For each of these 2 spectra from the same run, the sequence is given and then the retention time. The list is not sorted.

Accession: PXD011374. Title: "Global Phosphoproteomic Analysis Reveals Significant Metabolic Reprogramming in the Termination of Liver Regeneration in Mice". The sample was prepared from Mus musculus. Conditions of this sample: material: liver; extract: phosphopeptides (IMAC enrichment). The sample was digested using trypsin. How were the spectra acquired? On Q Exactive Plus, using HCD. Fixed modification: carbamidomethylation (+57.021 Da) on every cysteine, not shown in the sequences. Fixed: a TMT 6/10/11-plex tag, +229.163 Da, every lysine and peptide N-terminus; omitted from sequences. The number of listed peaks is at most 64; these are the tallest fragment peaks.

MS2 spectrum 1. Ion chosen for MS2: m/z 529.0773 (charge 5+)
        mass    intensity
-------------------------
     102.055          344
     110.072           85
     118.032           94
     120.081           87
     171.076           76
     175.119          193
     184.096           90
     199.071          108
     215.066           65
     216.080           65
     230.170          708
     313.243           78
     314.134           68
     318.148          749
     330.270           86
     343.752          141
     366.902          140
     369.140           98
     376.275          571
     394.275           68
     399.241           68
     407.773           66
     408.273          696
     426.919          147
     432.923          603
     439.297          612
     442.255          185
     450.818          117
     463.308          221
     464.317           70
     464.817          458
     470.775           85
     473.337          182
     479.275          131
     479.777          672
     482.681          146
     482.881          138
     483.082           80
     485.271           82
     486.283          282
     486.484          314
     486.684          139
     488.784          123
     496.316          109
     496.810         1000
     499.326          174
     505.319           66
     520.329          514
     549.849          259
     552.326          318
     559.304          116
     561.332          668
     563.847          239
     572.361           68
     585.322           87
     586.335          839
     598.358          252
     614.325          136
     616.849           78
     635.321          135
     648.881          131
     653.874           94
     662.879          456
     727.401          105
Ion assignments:
376.275: y1+
463.308: y2+
520.329: y3+
439.297: y4++
496.810: y5++
561.332: y6++
343.752: b2++
408.273: b3++
464.817: b4++
552.326: y6-H2O++
616.849: y7-H2O++
499.326: b5-H3PO4++
563.847: b6-H3PO4++
102.055: immonium E
230.170: tag ion
Interpretation: KVELS[+79.9663]ES[+79.9663]EEDKGSK
Conf.: 0.99
Competing matches: none
Recorded at 39.5 min

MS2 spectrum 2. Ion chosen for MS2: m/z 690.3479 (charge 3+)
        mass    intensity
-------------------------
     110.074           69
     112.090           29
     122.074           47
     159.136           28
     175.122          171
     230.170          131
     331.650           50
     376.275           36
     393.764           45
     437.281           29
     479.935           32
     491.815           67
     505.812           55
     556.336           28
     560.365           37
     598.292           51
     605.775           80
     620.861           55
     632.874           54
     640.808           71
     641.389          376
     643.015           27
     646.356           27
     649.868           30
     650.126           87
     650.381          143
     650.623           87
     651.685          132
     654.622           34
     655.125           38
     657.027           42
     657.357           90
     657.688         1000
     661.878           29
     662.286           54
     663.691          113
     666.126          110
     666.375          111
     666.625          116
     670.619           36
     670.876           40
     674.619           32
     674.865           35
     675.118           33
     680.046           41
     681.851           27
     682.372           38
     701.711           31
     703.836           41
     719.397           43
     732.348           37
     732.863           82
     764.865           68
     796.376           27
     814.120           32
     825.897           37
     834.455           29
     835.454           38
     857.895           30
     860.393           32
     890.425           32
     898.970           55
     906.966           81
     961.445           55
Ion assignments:
175.122: y1+
393.764: b3++
437.281: b4++
505.812: b5++
556.336: b6++
620.861: b7++
860.393: y7-H3PO4+
961.445: y8-H3PO4+
719.397: b9-H3PO4++
834.455: b11-H3PO4++
898.970: b12-H3PO4++
657.688: precursor-H3PO4+++
110.074: immonium H
230.170: tag ion
Interpretation: KAQSHTEQS[+79.9663]MVER
Conf.: 0.99
Competing matches: none
Recorded at 26.2 min